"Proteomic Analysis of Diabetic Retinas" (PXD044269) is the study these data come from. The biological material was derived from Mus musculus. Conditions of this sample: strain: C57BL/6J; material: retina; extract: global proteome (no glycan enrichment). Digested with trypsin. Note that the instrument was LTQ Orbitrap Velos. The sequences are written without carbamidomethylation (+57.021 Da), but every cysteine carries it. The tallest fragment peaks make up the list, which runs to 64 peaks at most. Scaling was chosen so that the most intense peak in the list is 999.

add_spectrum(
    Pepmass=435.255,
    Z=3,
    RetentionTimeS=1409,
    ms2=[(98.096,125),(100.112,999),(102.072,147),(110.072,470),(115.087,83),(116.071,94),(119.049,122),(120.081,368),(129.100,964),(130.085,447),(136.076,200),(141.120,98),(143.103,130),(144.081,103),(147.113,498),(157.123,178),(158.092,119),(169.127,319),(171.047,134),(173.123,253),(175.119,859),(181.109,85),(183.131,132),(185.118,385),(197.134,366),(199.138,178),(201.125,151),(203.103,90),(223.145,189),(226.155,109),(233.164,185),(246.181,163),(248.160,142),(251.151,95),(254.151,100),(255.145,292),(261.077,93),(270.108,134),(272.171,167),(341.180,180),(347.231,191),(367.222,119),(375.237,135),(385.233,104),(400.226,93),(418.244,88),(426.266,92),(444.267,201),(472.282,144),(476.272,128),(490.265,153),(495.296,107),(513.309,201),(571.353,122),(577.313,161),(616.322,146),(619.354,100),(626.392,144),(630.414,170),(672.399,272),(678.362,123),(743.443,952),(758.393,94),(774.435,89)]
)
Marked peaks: [(130.085, "y1-NH3+"), (147.113, "y1+"), (226.155, "b2+"), (347.231, "y3+"), (426.266, "b4+"), (476.272, "y4+"), (495.296, "b5-H2O+"), (513.309, "b5+"), (577.313, "y5+"), (626.392, "b6+"), (678.362, "y6+"), (774.435, "y7-NH3+")]
Possible identities:
1. KPSISITTESLK (prob. 0.99)
Formula: C57H102N14O20
Calculated monoisotopic mass: 1302.7395 Da
Intensity explained: 16%
From protein: Apoptotic chromatin condensation inducer in the nucleus (Acin1, Q9JIX8)
Position in protein: 861-872
Organism: Mus musculus
Neutral mass: 1302.743 Da